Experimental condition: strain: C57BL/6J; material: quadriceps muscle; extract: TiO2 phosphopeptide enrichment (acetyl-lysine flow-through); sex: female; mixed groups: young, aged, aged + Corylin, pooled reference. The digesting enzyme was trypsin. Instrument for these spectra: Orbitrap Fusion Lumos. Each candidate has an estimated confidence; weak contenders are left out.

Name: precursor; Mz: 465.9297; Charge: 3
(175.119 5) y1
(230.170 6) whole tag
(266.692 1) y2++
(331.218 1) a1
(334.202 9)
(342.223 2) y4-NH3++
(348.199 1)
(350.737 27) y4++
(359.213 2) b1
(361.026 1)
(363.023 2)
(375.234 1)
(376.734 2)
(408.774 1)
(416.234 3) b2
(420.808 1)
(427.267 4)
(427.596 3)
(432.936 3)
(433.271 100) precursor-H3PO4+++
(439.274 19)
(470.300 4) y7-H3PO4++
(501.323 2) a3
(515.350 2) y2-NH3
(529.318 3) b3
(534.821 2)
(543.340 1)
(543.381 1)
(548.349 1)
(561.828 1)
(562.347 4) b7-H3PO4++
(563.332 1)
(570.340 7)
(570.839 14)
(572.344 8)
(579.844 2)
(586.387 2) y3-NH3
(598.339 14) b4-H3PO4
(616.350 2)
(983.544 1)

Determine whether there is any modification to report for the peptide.
Yes, namely a TMT 6/10/11-plex tag on the N-terminus, phosphorylation on S4 and a TMT 6/10/11-plex tag on K7.

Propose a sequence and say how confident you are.
[TMT6plex]-EGLS[Phospho]PAK[TMT6plex]R
Reliability: very high, 99%

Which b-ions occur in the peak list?
b1, b2 and b3.

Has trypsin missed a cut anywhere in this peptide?
1, located after K7.

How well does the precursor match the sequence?
By calculation the m/z is 465.9302, which means an error of -1.1 ppm.

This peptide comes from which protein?
Serine/threonine-protein kinase PRP4 homolog (Prp4k, Q61136), residues 91 to 98 (shared; other genes: 1).